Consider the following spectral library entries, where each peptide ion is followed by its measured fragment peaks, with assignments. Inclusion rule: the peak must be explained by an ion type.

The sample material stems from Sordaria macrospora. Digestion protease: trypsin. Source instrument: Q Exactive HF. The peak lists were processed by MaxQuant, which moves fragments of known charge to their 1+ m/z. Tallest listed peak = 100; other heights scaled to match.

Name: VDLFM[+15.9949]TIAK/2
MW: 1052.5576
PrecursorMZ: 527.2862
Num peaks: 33
120.081 18 imm(F)
129.102 10 y1-18
130.086 8 y1-17
147.113 15 y1
187.108 46 a2
187.143 3 int TI-28
200.141 3 y2-18
201.123 15 y2-17
215.103 61 b2
215.138 3 int TI
218.150 15 y2
229.118 4 int DL
233.165 13 int LF-28
249.091 2 int M[+15.9949]T
261.160 6 int LF
295.110 7 int FM[+15.9949]
300.191 3 a3
310.175 2 b3-18
328.187 13 b3
331.233 8 y3
362.175 2 int M[+15.9949]TI
363.696 3 y6^2
376.187 3 int DLF
432.284 18 y4
509.240 7 int LFM[+15.9949]T
561.304 3 y5-18
579.316 47 y5
662.388 34 y6-64
726.385 100 y6
775.472 42 y7-64
839.471 89 y7
890.499 48 y8-64
954.495 91 y8
Posterior probability: 0.99

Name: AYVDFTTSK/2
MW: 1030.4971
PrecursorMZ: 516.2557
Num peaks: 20
72.082 37 imm(V)
74.061 3 imm(T)
84.082 14 imm(K-17)
120.081 21 imm(F)
129.103 31 y1-18
130.087 8 y1-17
136.076 98 imm(Y)
147.113 16 y1
207.113 100 a2
215.103 3 int VD
217.118 10 y2-17
234.145 9 y2
235.108 39 b2
263.103 3 int DF
335.194 15 y3
436.239 14 y4
583.311 18 y5
698.337 46 y6
797.406 45 y7
960.472 3 y8
Posterior probability: 0.99